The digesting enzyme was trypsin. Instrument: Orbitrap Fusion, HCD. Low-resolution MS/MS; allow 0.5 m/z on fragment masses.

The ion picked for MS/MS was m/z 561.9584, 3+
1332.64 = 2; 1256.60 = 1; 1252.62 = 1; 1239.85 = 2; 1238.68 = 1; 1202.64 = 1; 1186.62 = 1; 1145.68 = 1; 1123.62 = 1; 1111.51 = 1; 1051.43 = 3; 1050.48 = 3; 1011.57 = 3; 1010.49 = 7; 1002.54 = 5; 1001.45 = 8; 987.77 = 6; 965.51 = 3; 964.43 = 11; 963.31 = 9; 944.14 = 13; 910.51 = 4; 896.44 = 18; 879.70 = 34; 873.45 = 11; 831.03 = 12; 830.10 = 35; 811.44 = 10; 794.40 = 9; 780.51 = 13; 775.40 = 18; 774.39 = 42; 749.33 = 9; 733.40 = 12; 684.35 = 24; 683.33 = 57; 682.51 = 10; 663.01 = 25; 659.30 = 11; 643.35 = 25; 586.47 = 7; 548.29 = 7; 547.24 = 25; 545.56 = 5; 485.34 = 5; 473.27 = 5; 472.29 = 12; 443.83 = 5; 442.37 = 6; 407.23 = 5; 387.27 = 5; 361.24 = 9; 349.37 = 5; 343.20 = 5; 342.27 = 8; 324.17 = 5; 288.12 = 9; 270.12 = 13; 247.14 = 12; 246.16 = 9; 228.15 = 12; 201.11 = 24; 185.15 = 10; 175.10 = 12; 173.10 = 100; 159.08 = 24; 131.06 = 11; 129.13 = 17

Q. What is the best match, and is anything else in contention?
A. RLEPFMVQPNPEAR [almost certain, 99%]

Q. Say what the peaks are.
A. a1 129.13 | y1 175.10 | y2-H2O 228.15 | y2 246.16 | b2 270.12 | y6(2+) 342.27 | y4 472.29 | b5 or y11(2+) 643.35 | y6 683.33 | y6 13C 684.35 | b6 774.39 | b6 13C 775.40 | y7-NH3 794.40 | y7 811.44 | b7 873.45 | y8 910.51 | b8 1001.45 | b8 13C 1002.54